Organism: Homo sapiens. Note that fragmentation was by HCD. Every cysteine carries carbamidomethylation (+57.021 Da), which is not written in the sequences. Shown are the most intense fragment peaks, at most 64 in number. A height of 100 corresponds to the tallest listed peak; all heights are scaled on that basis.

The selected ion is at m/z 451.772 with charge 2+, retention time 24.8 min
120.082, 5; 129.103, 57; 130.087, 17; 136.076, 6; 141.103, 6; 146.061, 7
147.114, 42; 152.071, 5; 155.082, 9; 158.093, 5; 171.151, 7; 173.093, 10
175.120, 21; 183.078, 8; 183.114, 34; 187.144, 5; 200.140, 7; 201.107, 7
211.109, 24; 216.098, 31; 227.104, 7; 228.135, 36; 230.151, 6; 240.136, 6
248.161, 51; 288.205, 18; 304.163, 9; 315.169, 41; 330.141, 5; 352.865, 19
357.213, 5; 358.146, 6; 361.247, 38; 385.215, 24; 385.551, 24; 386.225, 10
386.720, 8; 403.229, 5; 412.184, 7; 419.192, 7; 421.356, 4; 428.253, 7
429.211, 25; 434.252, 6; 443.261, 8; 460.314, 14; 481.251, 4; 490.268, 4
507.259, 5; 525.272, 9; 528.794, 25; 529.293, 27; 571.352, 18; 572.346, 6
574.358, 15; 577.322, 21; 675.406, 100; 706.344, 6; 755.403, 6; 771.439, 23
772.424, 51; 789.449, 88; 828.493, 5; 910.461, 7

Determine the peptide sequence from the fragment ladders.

The precursor ion at m/z 451.772 carries charge 2+, so its neutral mass is 901.529 Da.

The y ions, taken from the C-terminus, build up from water plus a proton (19.018):
y1 147.114: +128.096 = K
y2 248.161: +101.047 = T
y3 361.247: +113.086 = L/I
y4 460.314: +99.067 = V
y5 574.358: +114.044 = N
y6 675.406: +101.048 = T
y7 789.449: +114.043 = N
Mass difference, last y ion to MH+: 113.09 = L/I

The peptide assignment is LNTNVITK, for which the calculated mass is 901.523 Da. Caveat: nothing in these steps tells L from I.

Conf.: 0.99
Annotated peaks: y1-18 (129.103) | y1-17 (130.087) | y1 (147.114) | a2 (200.140) | b2-17 (211.109) | internal-NT (216.098) | b2 (228.135) | y2-18 (230.151) | y2 (248.161) | internal-TNV (315.169) | internal-NTN (330.141) | y3 (361.247) | y7-18(2+) (386.225) | internal-TNVI (428.253) | internal-NTNV (429.211) | p-17(2+) (443.261) | y4 (460.314) | b5-17 (525.272) | y5 (574.358) | y6 (675.406) | y7-18 (771.439) | y7-17 (772.424) | y7 (789.449)